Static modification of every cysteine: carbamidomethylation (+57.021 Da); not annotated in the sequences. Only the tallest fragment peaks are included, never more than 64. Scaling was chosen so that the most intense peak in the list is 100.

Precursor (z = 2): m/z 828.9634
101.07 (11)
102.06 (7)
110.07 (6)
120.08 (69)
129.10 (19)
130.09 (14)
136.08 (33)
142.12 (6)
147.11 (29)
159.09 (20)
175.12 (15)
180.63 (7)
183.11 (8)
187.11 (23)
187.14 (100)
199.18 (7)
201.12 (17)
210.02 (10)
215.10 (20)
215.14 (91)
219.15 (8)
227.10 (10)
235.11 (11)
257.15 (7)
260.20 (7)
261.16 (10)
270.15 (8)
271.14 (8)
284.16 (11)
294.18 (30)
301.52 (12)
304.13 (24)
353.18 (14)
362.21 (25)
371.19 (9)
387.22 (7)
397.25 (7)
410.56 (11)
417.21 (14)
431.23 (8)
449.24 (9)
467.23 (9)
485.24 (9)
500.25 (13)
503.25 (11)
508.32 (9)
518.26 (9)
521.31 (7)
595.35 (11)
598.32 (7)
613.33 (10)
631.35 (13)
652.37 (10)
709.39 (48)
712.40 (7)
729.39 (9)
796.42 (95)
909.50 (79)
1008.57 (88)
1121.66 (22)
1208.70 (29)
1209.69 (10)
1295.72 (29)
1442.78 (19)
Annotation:
147.11,y1
294.18,y2
508.32,y4
595.35,y5
652.37,y6
709.39,y7
796.42,y8
909.50,y9
1008.57,y10
1121.66,y11
1208.70,y12
1295.72,y13
1442.78,y14
215.14,b2
362.21,b3
449.24,b4
129.10,y1-H2O
130.09,y1-NH3
431.23,b4-H2O
518.26,b5-H2O
631.35,b6-H2O
187.14,a2
183.11,internal SI-H2O
201.12,internal SI
235.11,internal FS
261.16,internal LF
387.22,internal SSIV
120.08,F immonium
Top hit: TLFSSIVLSGGSTLFK (confidence 99%)
Chemical formula: C77H125N17O23
Theoretical neutral mass: 1655.9134 Da
Share of listed intensity explained: 69%
Bonds covered: 13 of 15
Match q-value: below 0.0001
Order taken from the database: T1-L2, T13-L14

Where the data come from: This sample is of Dreissena rostriformis bugensis origin. Experimental condition: material: digestive gland. The sample was digested using trypsin. Mass spectrometer: Q Exactive HF-X.